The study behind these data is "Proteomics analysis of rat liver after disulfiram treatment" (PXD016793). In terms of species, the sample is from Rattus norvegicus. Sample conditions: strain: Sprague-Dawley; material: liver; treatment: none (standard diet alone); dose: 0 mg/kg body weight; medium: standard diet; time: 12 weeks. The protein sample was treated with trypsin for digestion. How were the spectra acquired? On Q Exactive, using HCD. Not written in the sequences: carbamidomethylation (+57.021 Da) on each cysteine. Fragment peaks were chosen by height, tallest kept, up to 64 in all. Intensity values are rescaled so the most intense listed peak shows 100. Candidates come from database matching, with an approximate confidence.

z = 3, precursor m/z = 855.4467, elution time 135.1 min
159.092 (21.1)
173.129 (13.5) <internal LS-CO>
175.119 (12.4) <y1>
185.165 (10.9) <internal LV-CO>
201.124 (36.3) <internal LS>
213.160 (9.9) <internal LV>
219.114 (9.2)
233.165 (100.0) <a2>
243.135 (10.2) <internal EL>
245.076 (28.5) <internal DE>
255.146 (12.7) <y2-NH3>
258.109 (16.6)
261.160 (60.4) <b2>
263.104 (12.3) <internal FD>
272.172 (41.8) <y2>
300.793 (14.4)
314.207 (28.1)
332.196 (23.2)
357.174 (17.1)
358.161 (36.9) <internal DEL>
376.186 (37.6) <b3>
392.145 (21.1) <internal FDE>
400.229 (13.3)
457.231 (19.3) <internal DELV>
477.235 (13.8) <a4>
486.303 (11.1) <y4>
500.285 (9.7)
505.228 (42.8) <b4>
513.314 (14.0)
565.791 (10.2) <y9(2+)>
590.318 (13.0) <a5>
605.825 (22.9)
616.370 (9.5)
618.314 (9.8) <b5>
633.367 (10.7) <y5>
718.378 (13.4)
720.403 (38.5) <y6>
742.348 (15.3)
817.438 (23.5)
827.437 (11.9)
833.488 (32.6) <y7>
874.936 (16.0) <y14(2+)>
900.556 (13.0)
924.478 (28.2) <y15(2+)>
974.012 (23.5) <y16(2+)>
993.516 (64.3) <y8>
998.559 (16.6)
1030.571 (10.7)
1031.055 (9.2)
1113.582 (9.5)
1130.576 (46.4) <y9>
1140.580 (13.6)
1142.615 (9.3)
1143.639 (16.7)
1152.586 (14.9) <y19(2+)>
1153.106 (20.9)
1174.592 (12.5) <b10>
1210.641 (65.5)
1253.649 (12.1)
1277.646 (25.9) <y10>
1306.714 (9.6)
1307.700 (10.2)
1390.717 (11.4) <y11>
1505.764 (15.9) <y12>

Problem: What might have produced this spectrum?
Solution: LFDELVVDKDLFHCLSFTIPR - 99%

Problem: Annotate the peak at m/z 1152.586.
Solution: Identity of m/z 1152.586: y19(2+) - the last 19 residues (DELVVDKDLFHCLSFTIPR), charge 2+.

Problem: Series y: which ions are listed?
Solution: y1, y2, y4, y5, y6, y7, y8, y9, y10, y11, y12, y14, y15, y16 and y19.

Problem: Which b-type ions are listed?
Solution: b2, b3, b4, b5 and b10.

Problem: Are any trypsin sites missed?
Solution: Missed after K9; count 1.